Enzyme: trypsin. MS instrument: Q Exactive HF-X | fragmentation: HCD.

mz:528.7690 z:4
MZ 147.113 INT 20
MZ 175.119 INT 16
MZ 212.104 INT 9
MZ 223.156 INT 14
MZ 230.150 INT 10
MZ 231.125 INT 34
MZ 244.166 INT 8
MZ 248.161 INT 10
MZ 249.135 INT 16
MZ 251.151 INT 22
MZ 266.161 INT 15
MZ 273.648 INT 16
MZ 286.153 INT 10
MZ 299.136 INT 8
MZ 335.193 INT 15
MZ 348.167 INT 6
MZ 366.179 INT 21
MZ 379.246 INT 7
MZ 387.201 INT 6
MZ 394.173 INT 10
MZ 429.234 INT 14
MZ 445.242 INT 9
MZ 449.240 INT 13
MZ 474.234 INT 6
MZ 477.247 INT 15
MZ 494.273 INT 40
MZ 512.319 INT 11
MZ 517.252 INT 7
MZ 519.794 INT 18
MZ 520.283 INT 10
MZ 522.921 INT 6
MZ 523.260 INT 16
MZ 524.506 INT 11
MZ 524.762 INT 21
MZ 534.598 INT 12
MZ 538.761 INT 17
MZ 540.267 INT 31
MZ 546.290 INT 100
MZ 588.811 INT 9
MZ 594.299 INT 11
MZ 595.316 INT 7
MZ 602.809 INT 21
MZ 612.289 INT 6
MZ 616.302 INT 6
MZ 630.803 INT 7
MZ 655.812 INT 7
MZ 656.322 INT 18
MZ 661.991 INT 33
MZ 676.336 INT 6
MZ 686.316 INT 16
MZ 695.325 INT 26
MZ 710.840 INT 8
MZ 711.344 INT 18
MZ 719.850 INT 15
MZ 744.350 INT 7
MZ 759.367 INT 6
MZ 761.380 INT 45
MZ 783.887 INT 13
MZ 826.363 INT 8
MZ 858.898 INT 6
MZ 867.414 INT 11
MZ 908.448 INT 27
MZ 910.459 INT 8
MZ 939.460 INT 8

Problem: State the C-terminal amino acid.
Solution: Lysine, i.e. K.

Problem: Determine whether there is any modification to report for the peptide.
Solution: No.

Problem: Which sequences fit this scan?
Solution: KHLDTKENTHFSQPNSTK, probability 0.99

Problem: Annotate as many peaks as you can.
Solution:
  147.113 y1
  212.104 int PN
  223.156 int HL-CO
  230.150 y2-H2O
  248.161 y2
  249.135 b2-NH3
  251.151 int HL
  266.161 b2
  273.648 y5++
  299.136 int PNS
  335.193 y3
  366.179 int HLD
  379.246 b3
  449.240 y4
  477.247 b4-NH3
  494.273 b4
  523.260 y9++
  524.506 p-NH3++++
  540.267 y14+++
  546.290 y5
  594.299 b10-NH3++
  595.316 b5
  602.809 b10++
  616.302 y16+++
  630.803 y11++
  661.991 y17+++
  676.336 b11++
  686.316 y12-H2O++
  695.325 y12++
  711.344 b12-NH3++
  744.350 y7-NH3
  759.367 y13++
  761.380 y7
  783.887 b13++
  858.898 y15-NH3++
  867.414 y15++
  908.448 y8

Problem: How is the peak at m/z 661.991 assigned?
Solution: Peak at m/z 661.991, assigned y17+++: the last 17 residues (HLDTKENTHFSQPNSTK), charge 3+.

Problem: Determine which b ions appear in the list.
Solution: b2, b3, b4, b5, b10, b11 and b13.

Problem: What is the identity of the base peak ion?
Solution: m/z 546.290 = y5; the last 5 residues (PNSTK), charge 1+.

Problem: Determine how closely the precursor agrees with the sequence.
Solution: The theoretical m/z is 528.7672, which gives an error of +3.5 ppm.